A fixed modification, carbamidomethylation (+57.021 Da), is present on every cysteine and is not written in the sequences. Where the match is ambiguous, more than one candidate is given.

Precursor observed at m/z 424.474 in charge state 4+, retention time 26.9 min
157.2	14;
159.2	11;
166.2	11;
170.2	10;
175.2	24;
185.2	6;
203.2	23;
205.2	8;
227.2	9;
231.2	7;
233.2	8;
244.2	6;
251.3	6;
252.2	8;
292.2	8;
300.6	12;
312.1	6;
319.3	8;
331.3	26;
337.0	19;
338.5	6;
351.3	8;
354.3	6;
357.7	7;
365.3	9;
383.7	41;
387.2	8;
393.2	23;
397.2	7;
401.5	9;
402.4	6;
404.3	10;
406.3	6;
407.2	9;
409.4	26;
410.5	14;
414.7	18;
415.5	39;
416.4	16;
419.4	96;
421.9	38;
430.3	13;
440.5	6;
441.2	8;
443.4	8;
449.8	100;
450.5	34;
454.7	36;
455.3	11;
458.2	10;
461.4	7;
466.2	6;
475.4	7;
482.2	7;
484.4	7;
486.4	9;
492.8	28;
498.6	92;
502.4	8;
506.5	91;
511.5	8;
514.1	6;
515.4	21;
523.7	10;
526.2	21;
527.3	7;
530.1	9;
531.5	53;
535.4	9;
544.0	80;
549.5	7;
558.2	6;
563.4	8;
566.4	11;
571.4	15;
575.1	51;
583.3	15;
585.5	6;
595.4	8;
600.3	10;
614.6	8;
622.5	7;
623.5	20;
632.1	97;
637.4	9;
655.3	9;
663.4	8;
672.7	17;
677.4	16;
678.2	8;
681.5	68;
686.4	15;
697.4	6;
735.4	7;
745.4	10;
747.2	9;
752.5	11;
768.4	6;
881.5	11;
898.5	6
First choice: TTMVNHLLANPGDRR 0.99
Formula: C70H119N25O22S | Intensity explained: 40% | Cleavages seen: 10 of 14 | Neutral mass: 1693.867 Da
Marked peaks: 175.2: y1, 185.2: b2-H2O, 203.2: b2, 331.3: y2, 383.7: y10+++, 393.2: y7++, 421.9: y11+++, 449.8: y8++, 454.7: y12+++, 498.6: y13+++, 506.5: y9++, 575.1: y10++, 600.3: y5, 632.1: y11++, 681.5: y12++, 747.2: y13++, 898.5: y8

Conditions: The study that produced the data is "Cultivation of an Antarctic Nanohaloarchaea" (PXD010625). The digesting enzyme was trypsin. Note that the instrument was Orbitrap Fusion Lumos. Fragment masses are of low resolution, good to about 0.5 m/z.